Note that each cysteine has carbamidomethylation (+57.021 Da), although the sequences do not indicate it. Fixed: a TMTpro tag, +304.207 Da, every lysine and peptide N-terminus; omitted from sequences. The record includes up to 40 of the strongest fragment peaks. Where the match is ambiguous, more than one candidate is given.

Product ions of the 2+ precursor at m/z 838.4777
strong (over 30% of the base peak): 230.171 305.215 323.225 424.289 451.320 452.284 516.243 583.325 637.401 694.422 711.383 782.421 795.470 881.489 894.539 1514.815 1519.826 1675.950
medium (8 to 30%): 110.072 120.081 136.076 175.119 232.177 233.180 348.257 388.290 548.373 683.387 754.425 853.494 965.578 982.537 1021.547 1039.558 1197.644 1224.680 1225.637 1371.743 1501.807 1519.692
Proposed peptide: FMQAVTGWK
Certainty: near certain
Mods: only the fixed ones | Bond coverage: 8 of 8 | Stretches of unproven order: none
Peak identities: 451.320 -> y(1); 637.401 -> y(2); 694.422 -> y(3); 795.470 -> y(4); 894.539 -> y(5); 965.578 -> y(6); 1224.680 -> y(8); 452.284 -> b(1); 583.325 -> b(2); 711.383 -> b(3); 782.421 -> b(4); 881.489 -> b(5); 982.537 -> b(6); 1039.558 -> b(7); 1225.637 -> b(8); 1021.547 -> b(7)-H2O; 424.289 -> a(1); 683.387 -> a(3); 754.425 -> a(4); 853.494 -> a(5); 1197.644 -> a(8); 1675.950 -> parent; 120.081 -> immonium F; 305.215 -> whole tag

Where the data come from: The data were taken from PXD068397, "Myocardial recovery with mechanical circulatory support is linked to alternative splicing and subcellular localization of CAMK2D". The sample was obtained from Homo sapiens. The digest was prepared with trypsin. Instrument | Q Exactive HF-X. Fragments with a clear isotope pattern were recalculated as singly charged ions.